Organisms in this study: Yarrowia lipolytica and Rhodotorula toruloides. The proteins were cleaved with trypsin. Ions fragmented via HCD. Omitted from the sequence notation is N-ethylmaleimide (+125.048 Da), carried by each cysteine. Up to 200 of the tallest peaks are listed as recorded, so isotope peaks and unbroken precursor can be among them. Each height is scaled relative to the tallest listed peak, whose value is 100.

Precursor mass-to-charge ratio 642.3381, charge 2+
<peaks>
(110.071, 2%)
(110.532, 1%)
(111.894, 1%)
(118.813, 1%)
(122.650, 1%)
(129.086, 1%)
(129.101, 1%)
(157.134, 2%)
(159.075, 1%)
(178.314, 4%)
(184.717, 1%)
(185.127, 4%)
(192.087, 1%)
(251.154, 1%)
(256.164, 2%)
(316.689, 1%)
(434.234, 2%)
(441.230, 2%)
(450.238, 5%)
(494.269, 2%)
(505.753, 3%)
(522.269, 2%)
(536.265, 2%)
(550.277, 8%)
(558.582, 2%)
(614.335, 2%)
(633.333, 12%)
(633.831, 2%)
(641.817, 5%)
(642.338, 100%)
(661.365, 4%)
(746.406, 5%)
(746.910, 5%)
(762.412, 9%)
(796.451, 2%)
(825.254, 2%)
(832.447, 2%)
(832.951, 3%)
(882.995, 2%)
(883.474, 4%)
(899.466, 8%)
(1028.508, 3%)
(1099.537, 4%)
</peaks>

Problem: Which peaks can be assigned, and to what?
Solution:
110.071  immonium H
157.134  a2
185.127  b2
256.164  b3
434.234  y4
441.230  y8-H2O 2+
450.238  y8 2+
494.269  a5
505.753  y9-H2O 2+
522.269  b5
550.277  y10 2+
633.333  precursor-H2O 2+
633.831  precursor-H2O 2+ isotope
642.338  precursor 2+
661.365  y6
762.412  y7
832.447  b8-H2O
899.466  y8
1028.508  y9
1099.537  y10

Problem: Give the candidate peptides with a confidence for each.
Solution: ALAEHTNLATSR, 99%

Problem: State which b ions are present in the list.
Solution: b2, b3 and b5.